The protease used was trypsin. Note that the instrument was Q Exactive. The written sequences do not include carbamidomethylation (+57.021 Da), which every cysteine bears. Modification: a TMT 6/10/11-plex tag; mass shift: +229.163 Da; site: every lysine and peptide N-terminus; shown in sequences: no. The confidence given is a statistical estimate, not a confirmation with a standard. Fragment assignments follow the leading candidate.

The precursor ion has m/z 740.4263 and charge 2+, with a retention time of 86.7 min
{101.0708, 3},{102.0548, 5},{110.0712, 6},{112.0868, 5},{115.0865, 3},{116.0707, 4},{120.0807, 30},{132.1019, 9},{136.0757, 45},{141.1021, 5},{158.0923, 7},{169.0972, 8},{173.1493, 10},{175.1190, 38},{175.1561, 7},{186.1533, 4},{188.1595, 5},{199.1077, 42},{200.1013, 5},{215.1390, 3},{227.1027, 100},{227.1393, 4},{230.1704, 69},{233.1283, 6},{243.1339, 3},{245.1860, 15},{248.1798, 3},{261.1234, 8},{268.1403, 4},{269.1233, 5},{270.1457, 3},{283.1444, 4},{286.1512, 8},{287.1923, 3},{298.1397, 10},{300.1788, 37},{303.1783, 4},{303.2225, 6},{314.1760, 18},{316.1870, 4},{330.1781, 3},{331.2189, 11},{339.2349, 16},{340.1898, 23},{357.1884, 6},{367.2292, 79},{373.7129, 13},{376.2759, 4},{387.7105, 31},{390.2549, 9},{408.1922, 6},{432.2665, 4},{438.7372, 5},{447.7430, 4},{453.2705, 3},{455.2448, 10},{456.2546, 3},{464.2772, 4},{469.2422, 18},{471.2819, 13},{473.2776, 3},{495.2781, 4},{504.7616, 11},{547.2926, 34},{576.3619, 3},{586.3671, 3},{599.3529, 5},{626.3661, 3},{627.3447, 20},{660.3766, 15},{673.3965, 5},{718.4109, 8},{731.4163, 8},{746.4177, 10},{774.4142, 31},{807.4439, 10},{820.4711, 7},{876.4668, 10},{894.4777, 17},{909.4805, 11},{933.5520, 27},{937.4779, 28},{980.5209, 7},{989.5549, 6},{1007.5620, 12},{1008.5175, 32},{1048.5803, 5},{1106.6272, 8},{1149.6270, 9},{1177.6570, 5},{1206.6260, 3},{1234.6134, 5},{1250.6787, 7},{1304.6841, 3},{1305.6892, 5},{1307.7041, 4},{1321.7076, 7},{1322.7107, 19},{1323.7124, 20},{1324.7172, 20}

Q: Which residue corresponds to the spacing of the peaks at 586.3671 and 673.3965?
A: A gap of 87.0294 fits serine (S), residue mass 87.0320.

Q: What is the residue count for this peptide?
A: A total of 11 residues.

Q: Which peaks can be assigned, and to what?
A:
y1 +R	175.1190
y2 +Q	303.1783
y4 +VA	473.2776
y5 +L	586.3671
y6 +S	673.3965
y7 +F	820.4711
y8 +L	933.5520
y9 +D	1048.5803
y10 +T	1149.6270
b1 +T	331.2189
b2 +T	432.2665
b3 +D	547.2926
b4 +L	660.3766
b5 +F	807.4439
b6 +S	894.4777
b7 +L	1007.5620
b8 +V	1106.6272
b9 +A	1177.6570
y1-NH3	158.0923
y2-NH3	286.1512
y3-NH3	357.1884
y4-NH3	456.2546
b6-H2O	876.4668
b7-H2O	989.5549
a1	303.2225
parent-H2O++	731.4163
Imm-Q	101.0708
Imm-R-NH3	112.0868
Imm-F	120.0807
intact tag	230.1704

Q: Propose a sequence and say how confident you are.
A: TTDLFSLVAQR
ID confidence: 0.99

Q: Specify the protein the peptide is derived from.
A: Serpin family F member 2 (SERPINF2, A0A8I3P3Z6), residues 154 to 164 (other genes whose proteins hold it: 1).

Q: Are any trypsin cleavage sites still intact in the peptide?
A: No missed sites.

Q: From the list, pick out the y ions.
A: y1, y2, y4, y5, y6, y7, y8, y9 and y10.